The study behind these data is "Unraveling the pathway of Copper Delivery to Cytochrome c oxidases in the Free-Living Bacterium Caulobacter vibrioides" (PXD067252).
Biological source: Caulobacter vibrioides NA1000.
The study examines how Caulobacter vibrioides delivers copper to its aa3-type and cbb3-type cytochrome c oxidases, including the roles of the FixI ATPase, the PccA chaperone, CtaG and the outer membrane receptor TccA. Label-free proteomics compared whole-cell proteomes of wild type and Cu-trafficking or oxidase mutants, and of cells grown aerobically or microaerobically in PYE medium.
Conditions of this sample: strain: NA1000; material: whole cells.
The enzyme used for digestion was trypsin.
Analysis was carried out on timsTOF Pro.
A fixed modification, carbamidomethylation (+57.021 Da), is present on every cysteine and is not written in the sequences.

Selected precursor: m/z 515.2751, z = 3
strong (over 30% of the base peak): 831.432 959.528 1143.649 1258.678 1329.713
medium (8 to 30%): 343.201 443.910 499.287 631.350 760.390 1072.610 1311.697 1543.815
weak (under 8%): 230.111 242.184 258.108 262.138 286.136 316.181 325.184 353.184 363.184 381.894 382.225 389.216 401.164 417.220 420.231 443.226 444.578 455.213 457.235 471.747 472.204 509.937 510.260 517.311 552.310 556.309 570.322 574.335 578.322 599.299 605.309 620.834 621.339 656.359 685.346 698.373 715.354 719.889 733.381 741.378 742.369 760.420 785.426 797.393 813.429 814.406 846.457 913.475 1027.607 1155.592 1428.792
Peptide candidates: {"DVADAIKAEGGKVDR": 0.99}
Monoisotopic mass: 1542.8002 Da; Matched intensity: 83%; Bonds covered: 13 of 14; Protein: Large ribosomal subunit protein bL9 (rplI, B8GVN4); Protein positions: 97-111; Precursor neutral mass: 1542.803 Da
Annotation:
* 1329.713 = y13+
* 959.528 = y9+
* 831.432 = y8+
* 1143.649 = y11+
* 1258.678 = y12+
* 760.390 = y7+
* 631.350 = y6+
* 1072.610 = y10+
* 1543.815 = precursor+
* 1311.697 = y13-H2O+
* 443.910 = y13+++
* 258.108 = internal-ADA
* 656.359 = y13-H2O++
* 401.164 = b4+
* 814.406 = y8-NH3+
* 316.181 = y6++
* 389.216 = y3+
* 621.339 = y12-NH3++
* 472.204 = b5+
* 574.335 = y5+
* 420.231 = y12+++
* 471.747 = y9-NH3++
* 1155.592 = b12+
* 685.346 = b14++
* 242.184 = internal-IK
* 517.311 = y4+
* 1428.792 = y14+
* 813.429 = y8-H2O+
* 556.309 = y5-H2O+
* 913.475 = b9+
* 620.834 = y12-H2O++
* 457.235 = b9++
* 286.136 = b3+